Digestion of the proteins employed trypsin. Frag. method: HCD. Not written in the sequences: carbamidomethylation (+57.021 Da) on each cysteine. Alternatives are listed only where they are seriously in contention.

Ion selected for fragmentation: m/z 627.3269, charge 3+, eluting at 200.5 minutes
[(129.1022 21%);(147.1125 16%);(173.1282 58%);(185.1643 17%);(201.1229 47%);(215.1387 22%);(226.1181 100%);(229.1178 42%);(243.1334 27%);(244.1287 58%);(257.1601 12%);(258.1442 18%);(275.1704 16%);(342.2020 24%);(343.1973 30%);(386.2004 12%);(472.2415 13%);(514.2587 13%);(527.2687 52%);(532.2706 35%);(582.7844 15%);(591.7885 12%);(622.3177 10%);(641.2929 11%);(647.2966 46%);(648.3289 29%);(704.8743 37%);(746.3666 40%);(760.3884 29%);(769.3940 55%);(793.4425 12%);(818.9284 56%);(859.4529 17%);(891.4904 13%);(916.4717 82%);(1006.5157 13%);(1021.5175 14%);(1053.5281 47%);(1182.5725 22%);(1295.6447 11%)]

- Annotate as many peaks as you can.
  147.1125 y1 +K
275.1704 y2 +Q
532.2706 y4 +EQ
647.2966 y5 +D
746.3666 y6 +V
859.4529 y7 +L
916.4717 y8 +G
1053.5281 y9 +H
527.2687 y9²⁺
1182.5725 y10 +E
591.7885 y10²⁺
1295.6447 y11 +I
648.3289 y11²⁺
704.8743 y12²⁺ +I
769.3940 y13²⁺ +E
818.9284 y14²⁺ +V
244.1287 b2 +(+43.01)-SL
343.1973 b3 +V
472.2415 b4 +E
129.1022 y1-H2O
257.1601 y2-H2O
258.1442 y2-NH3
386.2004 y3-NH3
514.2587 y4-H2O
582.7844 y10-H2O²⁺
760.3884 y13-H2O²⁺
226.1181 b2-H2O
201.1229 internal VE-CO
215.1387 internal EI-CO
229.1178 internal VE
243.1334 internal EI
342.2020 internal LVE

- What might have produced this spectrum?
  (+43.01)-SLVEIIEHGLVDEQQK (99%)

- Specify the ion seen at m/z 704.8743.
  The peak at m/z 704.8743 is y12²⁺: the last 12 residues (IIEHGLVDEQQK), charge 2+.

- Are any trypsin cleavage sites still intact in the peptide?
  Zero.

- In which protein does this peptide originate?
  Splicing factor 3B subunit 1 (SF3B1, O75533), residues 685 to 700.